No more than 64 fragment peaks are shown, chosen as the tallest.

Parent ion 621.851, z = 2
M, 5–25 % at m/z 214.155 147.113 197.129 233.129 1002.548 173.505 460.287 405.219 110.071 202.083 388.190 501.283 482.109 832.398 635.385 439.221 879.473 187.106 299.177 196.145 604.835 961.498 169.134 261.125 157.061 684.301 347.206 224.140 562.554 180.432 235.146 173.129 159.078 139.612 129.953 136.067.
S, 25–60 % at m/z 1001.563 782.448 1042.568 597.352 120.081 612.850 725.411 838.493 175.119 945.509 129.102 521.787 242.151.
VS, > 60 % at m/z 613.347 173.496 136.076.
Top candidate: QLYLQHLTAR 99%
Chemical formula: C56H91N17O15
Theoretical neutral mass: 1241.6881 Da
Matched intensity: 48%
Backbone bonds with an ion: 7 of 9
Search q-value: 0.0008
Stretches of unproven order: Q1-L2, T8-A9
Peak annotations: 110.07 = immonium H; 136.08 = immonium Y; 175.12 = y1; 214.16 = a2; 224.14 = b2-H2O; 242.15 = b2; 299.18 = y5(2+); 347.21 = y3; 388.19 = b3-NH3; 405.22 = b3; 460.29 = y4; 501.28 = y8(2+); 597.35 = y5; 612.85 = prec-H2O(2+); 613.35 = prec-NH3(2+); 725.41 = y6; 838.49 = y7; 879.47 = b7-NH3; 1001.56 = y8

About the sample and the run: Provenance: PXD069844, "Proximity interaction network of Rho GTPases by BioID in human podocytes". The analysed material came from Homo sapiens. The sample: material: immortalized podocytes, streptavidin pulldown; treatment: BioID bait Cdc42; genotype: wild type. For digestion, trypsin was used. The experiment used Orbitrap Fusion as its mass spectrometer.